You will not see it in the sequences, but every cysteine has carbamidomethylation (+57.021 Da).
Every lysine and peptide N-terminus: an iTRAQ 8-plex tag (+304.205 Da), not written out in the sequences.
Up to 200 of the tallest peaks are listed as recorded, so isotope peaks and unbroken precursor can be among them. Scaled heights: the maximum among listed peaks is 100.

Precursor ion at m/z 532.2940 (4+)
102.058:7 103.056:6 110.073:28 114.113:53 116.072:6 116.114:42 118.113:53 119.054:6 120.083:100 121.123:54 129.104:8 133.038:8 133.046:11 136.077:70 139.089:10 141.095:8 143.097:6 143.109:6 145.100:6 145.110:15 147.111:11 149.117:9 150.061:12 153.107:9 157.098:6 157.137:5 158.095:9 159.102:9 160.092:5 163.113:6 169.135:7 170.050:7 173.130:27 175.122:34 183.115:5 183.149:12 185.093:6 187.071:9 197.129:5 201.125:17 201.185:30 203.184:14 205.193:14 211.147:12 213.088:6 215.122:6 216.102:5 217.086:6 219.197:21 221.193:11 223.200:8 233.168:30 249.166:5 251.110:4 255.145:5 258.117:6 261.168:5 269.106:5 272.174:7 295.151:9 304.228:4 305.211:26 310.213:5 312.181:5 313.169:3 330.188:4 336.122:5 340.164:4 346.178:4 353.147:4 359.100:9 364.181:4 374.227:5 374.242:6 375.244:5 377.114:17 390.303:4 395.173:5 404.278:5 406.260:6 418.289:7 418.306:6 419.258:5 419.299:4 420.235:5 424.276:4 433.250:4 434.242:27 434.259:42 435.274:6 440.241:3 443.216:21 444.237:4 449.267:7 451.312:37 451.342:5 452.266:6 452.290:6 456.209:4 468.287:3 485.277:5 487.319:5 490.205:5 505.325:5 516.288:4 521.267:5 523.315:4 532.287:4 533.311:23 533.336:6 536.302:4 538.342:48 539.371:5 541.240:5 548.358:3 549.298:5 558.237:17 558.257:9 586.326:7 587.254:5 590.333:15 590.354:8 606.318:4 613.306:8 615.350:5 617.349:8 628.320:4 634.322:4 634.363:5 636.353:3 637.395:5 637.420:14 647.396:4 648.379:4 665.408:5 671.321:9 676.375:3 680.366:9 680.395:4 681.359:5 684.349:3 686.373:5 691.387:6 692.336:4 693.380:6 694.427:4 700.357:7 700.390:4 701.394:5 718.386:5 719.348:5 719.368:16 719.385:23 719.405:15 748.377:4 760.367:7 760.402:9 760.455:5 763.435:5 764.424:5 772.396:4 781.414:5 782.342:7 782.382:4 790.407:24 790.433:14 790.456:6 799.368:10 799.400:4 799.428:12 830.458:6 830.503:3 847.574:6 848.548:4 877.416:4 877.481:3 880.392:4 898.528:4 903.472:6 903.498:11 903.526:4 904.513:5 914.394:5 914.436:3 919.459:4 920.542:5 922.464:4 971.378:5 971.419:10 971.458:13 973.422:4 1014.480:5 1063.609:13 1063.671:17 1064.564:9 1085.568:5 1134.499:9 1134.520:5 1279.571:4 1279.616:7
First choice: EVGEALCTDPLVSK
Confidence: 0.99
PTMs: only the fixed ones | Elemental formula: C78[13C]14H156N22[15N]2O30S | Calculated monoisotopic mass: 2125.1550 Da | Precursor error: -3.8 ppm | Cleavages seen: 10 of 13 | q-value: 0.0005 | Protein's organism: Felis catus | Order not shown by the fragments: V2-G3, T8-D9, P10-L11
Interpreted peaks: 114.113 tag reporter, 116.114 tag reporter, 118.113 tag reporter, 121.123 tag reporter, 261.168 y2-NH3^2+, 305.211 cleaved tag, 310.213 y3-H2O^2+, 406.260 a1, 424.276 y5^2+, 434.259 b1, 451.312 y1, 505.325 a2, 523.315 y7-H2O^2+, 538.342 y2, 590.354 b3, 637.420 y3, 719.385 b4, 760.402 y11-NH3^2+, 790.433 b5, 903.498 b6, 1063.609 y7, 1279.616 b9

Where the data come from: The biological material was derived from Felis catus. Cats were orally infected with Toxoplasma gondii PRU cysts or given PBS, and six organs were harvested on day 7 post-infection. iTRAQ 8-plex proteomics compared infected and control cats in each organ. The sample: time: 7 days post-infection. Protease used: trypsin. Data acquired on TripleTOF 5600.